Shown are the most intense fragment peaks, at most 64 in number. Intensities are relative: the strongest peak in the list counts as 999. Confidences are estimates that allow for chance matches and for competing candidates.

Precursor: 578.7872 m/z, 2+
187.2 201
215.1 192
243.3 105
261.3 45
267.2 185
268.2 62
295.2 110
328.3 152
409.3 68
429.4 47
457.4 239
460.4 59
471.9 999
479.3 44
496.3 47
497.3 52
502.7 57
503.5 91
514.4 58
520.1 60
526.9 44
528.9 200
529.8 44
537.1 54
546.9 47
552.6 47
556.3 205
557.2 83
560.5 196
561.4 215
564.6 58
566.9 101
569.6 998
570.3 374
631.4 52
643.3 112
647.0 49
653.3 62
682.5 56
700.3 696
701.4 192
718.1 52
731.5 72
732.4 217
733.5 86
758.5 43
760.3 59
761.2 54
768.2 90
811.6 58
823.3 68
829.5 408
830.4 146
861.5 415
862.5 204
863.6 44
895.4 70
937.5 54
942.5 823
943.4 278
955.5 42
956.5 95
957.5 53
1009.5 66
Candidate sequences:
* TIIEGSFM[+15.9949]SR 99%
Modifications: oxidation on M8 | Formula: C49H81N13O17S | Calculated mass: 1155.5594 Da | Intensity explained: 59% | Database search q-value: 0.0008 | Stretches of unproven order: T1-I2, S9-R10
Annotated peaks: y3+ at 409.3 | y4+ at 556.3 | y5+ at 643.3 | y6+ at 700.3 | y7+ at 829.5 | y8+ at 942.5 | y8++ at 471.9 | b2+ at 215.1 | b3+ at 328.3 | b4+ at 457.4 | b5+ at 514.4 | b8+ at 895.4 | b5-H2O+ at 496.3 | a2+ at 187.2 | a4+ at 429.4 | precursor-H2O++ at 569.6 | y4+ M+1 at 557.2 | y6+ M+1 at 701.4 | y7+ M+1 at 830.4 | y8+ M+1 at 943.4

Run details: Species in the dataset: Bathymodiolus thermophilus and Bathymodiolus azoricus. Recorded for this sample: material: gill tissue. Peptides were generated by digestion with trypsin. Fragment tolerance: 0.5 m/z.